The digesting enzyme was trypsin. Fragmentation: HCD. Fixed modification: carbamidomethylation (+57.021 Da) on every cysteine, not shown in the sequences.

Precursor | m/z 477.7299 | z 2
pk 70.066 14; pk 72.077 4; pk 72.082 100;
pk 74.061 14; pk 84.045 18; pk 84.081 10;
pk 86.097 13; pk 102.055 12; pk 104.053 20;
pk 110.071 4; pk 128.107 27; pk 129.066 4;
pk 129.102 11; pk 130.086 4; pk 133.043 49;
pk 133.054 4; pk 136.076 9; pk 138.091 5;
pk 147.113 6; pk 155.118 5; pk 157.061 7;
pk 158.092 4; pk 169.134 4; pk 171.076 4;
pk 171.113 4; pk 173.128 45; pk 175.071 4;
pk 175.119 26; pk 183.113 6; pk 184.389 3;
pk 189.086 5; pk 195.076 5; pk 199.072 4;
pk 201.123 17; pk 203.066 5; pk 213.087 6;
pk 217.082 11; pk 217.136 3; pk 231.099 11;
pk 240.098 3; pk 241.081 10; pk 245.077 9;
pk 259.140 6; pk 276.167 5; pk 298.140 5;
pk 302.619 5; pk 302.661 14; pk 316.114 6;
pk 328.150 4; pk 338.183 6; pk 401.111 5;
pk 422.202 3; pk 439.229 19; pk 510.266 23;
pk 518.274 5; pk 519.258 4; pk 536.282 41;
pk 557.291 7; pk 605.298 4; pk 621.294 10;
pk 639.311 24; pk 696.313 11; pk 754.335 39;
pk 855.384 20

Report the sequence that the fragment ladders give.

The precursor at m/z 477.7299 with charge 2+ has a neutral mass of 953.445 Da.

y fragments, read from the C-terminus, starting with one water and one proton (19.018):
y1 175.119: +156.101 = R
y2 276.167: +101.048 = T
y3 439.229: +163.062 = Y
y4 510.266: +71.037 = A
y5 639.311: +129.045 = E
y6 754.335: +115.024 = D
y7 855.384: +101.049 = T
Last y -> MH+ (whole peptide): 99.07 = V

The spectrum matches VTDEAYTR, whose calculated mass is 953.445 Da.

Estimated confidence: almost certain, 99%
Peak assignments:
* 72.082 = imm V
* 74.061 = imm T
* 84.045 = imm E-H2O
* 102.055 = imm E
* 136.076 = imm Y
* 158.092 = y(1)-NH3
* 173.128 = a(2)
* 175.119 = y(1)
* 183.113 = b(2)-H2O
* 189.086 = internal TD-CO
* 199.072 = internal TD-H2O
* 201.123 = b(2)
* 217.082 = internal TD
* 245.077 = internal DE
* 259.140 = y(2)-NH3
* 276.167 = y(2)
* 298.140 = b(3)-H2O
* 316.114 = internal DEA
* 422.202 = y(3)-NH3
* 439.229 = y(3)
* 510.266 = y(4)
* 621.294 = y(5)-H2O
* 639.311 = y(5)
* 754.335 = y(6)
* 855.384 = y(7)